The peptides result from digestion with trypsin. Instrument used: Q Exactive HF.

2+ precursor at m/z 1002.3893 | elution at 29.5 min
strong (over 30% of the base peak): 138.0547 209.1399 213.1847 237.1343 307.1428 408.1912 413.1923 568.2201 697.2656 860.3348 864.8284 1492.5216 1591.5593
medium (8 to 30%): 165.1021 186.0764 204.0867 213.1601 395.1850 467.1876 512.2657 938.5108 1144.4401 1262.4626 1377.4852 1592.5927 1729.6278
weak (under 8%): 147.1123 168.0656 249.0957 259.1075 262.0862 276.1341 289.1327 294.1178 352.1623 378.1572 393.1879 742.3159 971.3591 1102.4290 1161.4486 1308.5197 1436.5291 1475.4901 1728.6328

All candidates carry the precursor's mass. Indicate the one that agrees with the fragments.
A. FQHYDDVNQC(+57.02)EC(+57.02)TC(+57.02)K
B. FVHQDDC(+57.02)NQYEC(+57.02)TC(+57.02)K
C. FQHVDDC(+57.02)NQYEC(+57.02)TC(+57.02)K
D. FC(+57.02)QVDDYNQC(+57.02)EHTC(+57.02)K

The answer is C. Matched fragment ions of the b and y series: 11 for A, 14 for B, 19 for C and 3 for D.

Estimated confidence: 99%
Interpreted peaks: 413.1923 b3; 568.2201 y4; 1492.5216 y11; 307.1428 y2; 209.1399 internal HV-CO; 237.1343 internal HV; 408.1912 y3; 697.2656 y5; 1591.5593 y12; 860.3348 y6; 864.8284 y13++; 395.1850 b3-H2O; 1377.4852 y10; 512.2657 b4; 1144.4401 b9; 1262.4626 y9; 1729.6278 y13 iso1; 467.1876 internal HVDD; 352.1623 internal HVD; 259.1075 b2-NH3; 971.3591 y7-NH3; 1102.4290 y8; 289.1327 y2-H2O; 1728.6328 y13; 1475.4901 y11-NH3; 742.3159 b6; 1436.5291 b11; 147.1123 y1; 262.0862 internal C(+57.02)T; 276.1341 b2